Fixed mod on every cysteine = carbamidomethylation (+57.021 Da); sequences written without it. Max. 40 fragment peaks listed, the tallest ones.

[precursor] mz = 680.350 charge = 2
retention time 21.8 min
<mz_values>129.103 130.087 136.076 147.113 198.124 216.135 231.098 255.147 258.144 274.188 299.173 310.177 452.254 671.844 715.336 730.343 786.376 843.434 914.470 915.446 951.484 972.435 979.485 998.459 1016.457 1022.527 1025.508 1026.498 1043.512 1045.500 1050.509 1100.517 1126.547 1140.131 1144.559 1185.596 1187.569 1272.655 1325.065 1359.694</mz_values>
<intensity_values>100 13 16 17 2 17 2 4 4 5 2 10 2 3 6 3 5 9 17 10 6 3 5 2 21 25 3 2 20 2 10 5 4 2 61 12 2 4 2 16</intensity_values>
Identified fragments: nothing assigned
Matches: none found
Measured neutral mass: 1358.685 Da

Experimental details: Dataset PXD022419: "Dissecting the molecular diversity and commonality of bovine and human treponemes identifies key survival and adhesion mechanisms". Sample details: material: cell pellet. Protein digestion was performed with trypsin. Recorded on Q Exactive.